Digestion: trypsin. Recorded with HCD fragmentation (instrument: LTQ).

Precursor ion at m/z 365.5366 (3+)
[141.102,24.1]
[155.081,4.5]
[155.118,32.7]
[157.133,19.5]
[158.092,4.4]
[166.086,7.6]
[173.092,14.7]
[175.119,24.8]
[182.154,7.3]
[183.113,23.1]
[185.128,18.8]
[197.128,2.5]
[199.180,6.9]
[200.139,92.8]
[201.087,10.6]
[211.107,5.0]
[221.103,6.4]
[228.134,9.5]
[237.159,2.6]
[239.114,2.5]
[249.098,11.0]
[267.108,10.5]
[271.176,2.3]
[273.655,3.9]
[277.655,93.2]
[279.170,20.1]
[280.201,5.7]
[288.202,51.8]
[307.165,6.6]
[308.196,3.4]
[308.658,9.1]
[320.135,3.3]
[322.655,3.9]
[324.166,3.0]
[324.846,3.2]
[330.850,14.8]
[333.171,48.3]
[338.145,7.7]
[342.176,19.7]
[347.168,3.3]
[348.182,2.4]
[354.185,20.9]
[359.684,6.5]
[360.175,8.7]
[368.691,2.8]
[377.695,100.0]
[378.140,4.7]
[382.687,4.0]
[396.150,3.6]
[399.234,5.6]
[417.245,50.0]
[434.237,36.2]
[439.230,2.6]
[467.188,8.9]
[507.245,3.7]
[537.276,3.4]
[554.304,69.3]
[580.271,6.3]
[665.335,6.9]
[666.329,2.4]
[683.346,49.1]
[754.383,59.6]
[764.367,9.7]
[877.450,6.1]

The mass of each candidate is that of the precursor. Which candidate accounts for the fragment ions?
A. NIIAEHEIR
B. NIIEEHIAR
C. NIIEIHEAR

NIIAEHEIR (A). The matched b and y ions number 11 for A, 6 for B and 5 for C.

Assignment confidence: 0.99
Fragment assignments: internal IA-CO at 157.133, y1-NH3 at 158.092, internal AE-CO at 173.092, y1 at 175.119, internal IA at 185.128, a2 at 200.139, internal AE at 201.087, b2-NH3 at 211.107, b2 at 228.134, internal EH-CO at 239.114, internal EH-H2O at 249.098, internal EH at 267.108, y2-NH3 at 271.176, y4^2 at 277.655, y2 at 288.202, internal AEH-H2O at 320.135, y5-H2O^2 at 333.171, internal AEH at 338.145, y5^2 at 342.176, y6-H2O^2 at 368.691, y6^2 at 377.695, internal EHE-H2O at 378.140, internal EHE at 396.150, y3-H2O at 399.234, y3 at 417.245, y7^2 at 434.237, internal AEHE at 467.188, y4-NH3 at 537.276, y4 at 554.304, y5-H2O at 665.335, y5 at 683.346, y6 at 754.383